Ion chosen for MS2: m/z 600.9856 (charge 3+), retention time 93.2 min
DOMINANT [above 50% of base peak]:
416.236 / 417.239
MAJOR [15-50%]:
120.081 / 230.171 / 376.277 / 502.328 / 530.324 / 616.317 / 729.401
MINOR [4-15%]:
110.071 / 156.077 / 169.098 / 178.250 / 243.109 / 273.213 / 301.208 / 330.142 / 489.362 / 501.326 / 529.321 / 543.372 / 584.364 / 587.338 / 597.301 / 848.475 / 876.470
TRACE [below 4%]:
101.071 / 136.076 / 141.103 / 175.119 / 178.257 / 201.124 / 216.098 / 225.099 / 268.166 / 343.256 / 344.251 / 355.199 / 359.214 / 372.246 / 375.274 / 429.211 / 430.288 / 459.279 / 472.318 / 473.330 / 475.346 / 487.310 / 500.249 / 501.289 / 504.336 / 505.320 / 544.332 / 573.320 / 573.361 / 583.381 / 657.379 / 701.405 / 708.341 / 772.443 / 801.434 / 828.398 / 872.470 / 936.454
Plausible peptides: {"(tmt)-AAEDLFLSQPAVSSH": "near certain"}
Modifications: a TMT 6/10/11-plex tag on the N-terminus; Formula: C77[13C]4H126N19[15N]O26; Precursor error: +5.2 ppm; Matched intensity: 34%; Bond coverage: 12 of 14; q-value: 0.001; Protein: Transcriptional regulator, LysR family (Dhaf_1148, B8G0Z2); Location: 21-35; Taxon: Desulfitobacterium hafniense; Measured neutral mass: 1799.935 Da
Peak annotations: Imm-Q 101.071; Imm-H 110.071; Imm-F 120.081; y1 156.077; y2-H2O 225.099; tag ion 230.171; y2 243.109; internal-PAV 268.166; a1 273.213; b1 301.208; y3 330.142; a2 344.251; internal-PAVS 355.199; b2 372.246; y4 429.211; y5 500.249; b3 501.289; y6 597.301; b4 616.317; a5 701.405; b5 729.401; a6 848.475; b6 876.470

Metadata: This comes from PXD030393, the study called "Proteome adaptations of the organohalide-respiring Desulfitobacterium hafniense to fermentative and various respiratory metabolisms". Sample origin: Desulfitobacterium hafniense DCB-2. Sample details: strain: DCB-2; material: cells; extract: OFF-Gel peptide fraction; fraction: 01. Digestion: trypsin. Spectra were recorded on Orbitrap Fusion Lumos using HCD fragmentation.